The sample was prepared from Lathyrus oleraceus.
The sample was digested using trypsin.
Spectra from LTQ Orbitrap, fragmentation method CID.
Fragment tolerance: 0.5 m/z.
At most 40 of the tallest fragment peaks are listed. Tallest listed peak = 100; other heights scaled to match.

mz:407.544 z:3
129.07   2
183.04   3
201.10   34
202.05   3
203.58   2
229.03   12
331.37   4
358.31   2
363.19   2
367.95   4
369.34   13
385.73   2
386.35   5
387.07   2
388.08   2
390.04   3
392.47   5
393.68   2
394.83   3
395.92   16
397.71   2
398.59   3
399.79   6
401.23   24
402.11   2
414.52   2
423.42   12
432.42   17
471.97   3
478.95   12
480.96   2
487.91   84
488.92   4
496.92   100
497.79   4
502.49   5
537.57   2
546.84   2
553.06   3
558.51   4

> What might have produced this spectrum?
DLEEKAEMKK [secure, 98%]

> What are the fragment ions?
201.10 [a2+], 229.03 [b2+], 367.95 [y6++], 369.34 [y9+++], 423.42 [y7-H2O++], 432.42 [y7++], 487.91 [y8-H2O++], 496.92 [y8++]

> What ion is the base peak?
What appears at m/z 496.92 is y8++, namely the last 8 residues (EEKAEMKK), charge 2+.

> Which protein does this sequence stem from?
Sucrose synthase (Sus1, Q9T0M9, Pisum sativum), residues 617 to 626 (shared; other genes: 1).

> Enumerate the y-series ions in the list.
y6, y7, y8 and y9.

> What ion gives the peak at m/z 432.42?
Peak at m/z 432.42, assigned y7++: the last 7 residues (EKAEMKK), charge 2+.